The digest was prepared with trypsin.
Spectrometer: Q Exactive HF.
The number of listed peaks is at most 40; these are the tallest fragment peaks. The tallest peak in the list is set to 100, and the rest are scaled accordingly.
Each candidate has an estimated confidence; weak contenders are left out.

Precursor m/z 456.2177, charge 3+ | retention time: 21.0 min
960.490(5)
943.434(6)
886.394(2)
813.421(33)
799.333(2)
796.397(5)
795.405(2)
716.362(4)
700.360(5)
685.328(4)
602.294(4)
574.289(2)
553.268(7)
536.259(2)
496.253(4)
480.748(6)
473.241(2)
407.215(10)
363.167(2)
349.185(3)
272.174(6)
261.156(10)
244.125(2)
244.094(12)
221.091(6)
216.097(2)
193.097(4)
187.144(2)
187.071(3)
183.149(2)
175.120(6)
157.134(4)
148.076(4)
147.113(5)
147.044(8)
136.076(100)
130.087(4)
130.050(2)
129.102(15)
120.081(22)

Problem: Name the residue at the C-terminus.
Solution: Lysine, written K.

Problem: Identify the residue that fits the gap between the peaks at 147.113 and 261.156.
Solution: A difference of 114.043 is observed; it matches asparagine (N), residue mass 114.043.

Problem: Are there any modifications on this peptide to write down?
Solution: No, none to report.

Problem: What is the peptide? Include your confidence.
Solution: YGGEFPSRPDNK [0.99]

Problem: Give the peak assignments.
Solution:
136.076,imm. Y
813.421,y7
120.081,imm. F
129.102,y1-18
244.094,internal-GGE
261.156,y2
407.215,y7^2
221.091,b2
480.748,y8^2
147.113,y1
960.490,y8
796.397,y7-17
130.087,y1-17
716.362,y6
602.294,y11^2
193.097,a2
187.071,internal-GE
473.241,y4
244.125,y2-17
536.259,y9-18^2
795.405,y7-18

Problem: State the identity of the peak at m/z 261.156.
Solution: m/z 261.156 corresponds to y2, i.e. the last 2 residues (NK), charge 1+.

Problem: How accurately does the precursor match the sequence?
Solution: Theoretical m/z = 456.2177, thus error = 0.0 ppm.

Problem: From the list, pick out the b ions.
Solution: b2.